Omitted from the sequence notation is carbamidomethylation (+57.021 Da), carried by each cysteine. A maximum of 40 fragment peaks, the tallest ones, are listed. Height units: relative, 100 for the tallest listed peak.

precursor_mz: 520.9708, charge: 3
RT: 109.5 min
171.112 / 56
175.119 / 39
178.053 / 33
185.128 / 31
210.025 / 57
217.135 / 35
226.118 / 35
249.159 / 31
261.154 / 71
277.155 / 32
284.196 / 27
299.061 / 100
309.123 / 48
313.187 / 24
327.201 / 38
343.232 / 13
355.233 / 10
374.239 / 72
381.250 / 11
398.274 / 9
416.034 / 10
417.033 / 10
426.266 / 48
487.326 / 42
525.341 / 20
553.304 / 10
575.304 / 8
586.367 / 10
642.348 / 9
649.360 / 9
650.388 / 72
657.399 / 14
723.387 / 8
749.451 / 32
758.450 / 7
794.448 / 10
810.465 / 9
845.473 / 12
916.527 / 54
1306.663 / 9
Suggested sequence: VALAAVDTAVYILNK
Estimated probability: 0.99
Close rivals: -
Calculated monoisotopic mass: 1559.8923 Da
Precursor error: -1.1 ppm
Intensity explained: 43%
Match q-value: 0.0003
Neutral mass: 1559.891 Da
Ions assigned:
ion	m/z
y5	650.388
y3	374.239
y2	261.154
b2	171.112
b5	426.266
y4	487.326
internal ALAA	327.201
y6	749.451
b3	284.196
b6	525.341
b9-H2O	794.448
b4	355.233
a5	398.274

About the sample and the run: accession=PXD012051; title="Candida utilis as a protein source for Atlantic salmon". The sample is from Salmo salar. Experimental condition: material: blood plasma. Cleaved with trypsin. Measurements were performed with Q Exactive as the instrument.